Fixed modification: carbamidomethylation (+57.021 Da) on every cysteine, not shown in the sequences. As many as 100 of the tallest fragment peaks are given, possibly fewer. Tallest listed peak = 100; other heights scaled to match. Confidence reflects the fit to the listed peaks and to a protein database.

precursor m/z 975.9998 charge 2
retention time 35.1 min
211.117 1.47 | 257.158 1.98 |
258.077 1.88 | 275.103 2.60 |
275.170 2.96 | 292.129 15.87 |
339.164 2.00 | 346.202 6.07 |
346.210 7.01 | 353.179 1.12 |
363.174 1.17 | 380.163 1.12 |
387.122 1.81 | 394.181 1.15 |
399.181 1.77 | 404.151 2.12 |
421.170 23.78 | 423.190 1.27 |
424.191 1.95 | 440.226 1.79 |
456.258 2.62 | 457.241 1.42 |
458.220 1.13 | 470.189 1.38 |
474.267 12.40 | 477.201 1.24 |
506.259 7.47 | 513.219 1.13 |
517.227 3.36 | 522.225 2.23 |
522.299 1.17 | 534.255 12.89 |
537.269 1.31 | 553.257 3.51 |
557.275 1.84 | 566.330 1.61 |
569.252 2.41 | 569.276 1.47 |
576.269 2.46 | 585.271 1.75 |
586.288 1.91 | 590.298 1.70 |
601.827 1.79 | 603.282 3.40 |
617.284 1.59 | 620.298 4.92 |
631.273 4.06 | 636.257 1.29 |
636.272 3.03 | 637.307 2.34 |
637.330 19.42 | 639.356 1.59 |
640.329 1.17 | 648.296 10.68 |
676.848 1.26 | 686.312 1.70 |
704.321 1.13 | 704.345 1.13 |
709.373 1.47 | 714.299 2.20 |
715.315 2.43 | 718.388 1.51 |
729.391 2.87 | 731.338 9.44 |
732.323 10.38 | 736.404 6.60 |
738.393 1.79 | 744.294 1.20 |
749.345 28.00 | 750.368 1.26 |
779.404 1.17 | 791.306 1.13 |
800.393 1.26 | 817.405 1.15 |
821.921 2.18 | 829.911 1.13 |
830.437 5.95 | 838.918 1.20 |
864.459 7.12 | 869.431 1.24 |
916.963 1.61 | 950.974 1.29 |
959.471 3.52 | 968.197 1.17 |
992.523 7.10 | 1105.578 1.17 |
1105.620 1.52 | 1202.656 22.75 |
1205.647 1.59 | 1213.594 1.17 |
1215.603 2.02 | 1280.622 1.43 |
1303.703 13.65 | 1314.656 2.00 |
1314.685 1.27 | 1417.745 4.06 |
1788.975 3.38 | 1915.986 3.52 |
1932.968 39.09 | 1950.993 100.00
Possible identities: {"YQELNTPIQQVYQAQK": "99%"}
Modifications: none | Chemical formula: C87H135N23O28 | Calculated monoisotopic mass: 1949.9847 Da | Error: +0.2 ppm | Backbone bonds with an ion: 13 of 15 | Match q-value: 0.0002 | Protein: OmpH-like outer membrane protein (CCNA_01991, A0A0H3C992) | Protein positions: 141-156 | Protein's organism: Caulobacter vibrioides | Observed mass: 1949.985 Da | Specificity: one end was not made by the enzyme
Interpreted peaks: {"275.10": "b(2)-NH3", "275.17": "y(2)", "292.13": "b(2)", "346.21": "y(3)", "404.15": "b(3)-NH3", "421.17": "b(3)", "456.26": "y(4)-H2O", "457.24": "y(4)-NH3", "474.27": "y(4)", "506.26": "a(4)", "517.23": "b(4)-NH3", "534.26": "b(4)", "566.33": "internal PIQQV", "601.83": "y(10)(2+)", "620.30": "y(5)-NH3", "631.27": "b(5)-NH3", "637.33": "y(5)", "648.30": "b(5)", "709.37": "y(12)(2+)", "729.39": "internal PIQQVY", "731.34": "b(6)-H2O", "732.32": "b(6)-NH3", "736.40": "y(6)", "749.35": "b(6)", "821.92": "y(14)-NH3(2+)", "830.44": "y(14)(2+)", "864.46": "y(7)", "959.47": "b(8)", "992.52": "y(8)", "1105.62": "y(9)", "1202.66": "y(10)", "1215.60": "b(10)", "1303.70": "y(11)", "1314.66": "b(11)", "1417.75": "y(12)", "1950.99": "p"}

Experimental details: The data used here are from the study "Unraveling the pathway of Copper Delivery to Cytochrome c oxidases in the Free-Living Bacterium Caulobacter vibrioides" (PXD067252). Organism of origin: Caulobacter vibrioides NA1000. Sample details: strain: NA1000; material: whole cells. Digestion protease: trypsin. MS/MS acquired on timsTOF Pro.